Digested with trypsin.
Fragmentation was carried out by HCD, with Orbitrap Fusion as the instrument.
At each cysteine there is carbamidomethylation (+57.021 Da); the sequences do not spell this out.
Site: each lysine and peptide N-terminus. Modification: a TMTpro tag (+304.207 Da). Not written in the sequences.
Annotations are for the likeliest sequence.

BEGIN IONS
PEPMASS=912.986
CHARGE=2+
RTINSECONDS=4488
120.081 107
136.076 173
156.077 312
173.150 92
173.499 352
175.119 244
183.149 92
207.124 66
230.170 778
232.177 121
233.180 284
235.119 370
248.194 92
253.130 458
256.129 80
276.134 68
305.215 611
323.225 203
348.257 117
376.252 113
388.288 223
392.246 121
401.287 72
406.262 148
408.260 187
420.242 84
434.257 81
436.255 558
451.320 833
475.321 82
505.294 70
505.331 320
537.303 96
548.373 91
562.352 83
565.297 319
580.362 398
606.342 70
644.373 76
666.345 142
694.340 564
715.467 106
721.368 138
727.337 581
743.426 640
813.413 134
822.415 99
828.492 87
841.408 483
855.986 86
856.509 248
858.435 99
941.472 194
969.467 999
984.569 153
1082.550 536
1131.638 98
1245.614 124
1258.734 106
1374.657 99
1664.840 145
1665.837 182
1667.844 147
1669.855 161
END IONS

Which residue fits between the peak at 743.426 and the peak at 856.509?
Measured gap 113.083 versus residue mass 113.084: a match to leucine or isoleucine (L/I).

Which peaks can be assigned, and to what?
969.47 b5, 451.32 y1, 743.43 y3, 305.22 tag ion, 694.34 b3, 436.26 b1, 1082.55 b6, 841.41 b4, 580.36 y2, 565.30 b2, 856.51 y4, 941.47 a5, 408.26 a1, 136.08 immonium Y, 984.57 y5, 666.35 a3, 813.41 a4, 1245.61 b7, 120.08 immonium F, 1374.66 b8, 1131.64 y6, 537.30 a2, 420.24 y4-17^2, 562.35 y2-18, 276.13 int(FQ)

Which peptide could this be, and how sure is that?
- MEEFQIYEK	near certain

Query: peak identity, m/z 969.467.
At m/z 969.467: b5, corresponding to the first 5 residues (MEEFQ), charge 1+.

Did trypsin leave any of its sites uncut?
No missed cleavages.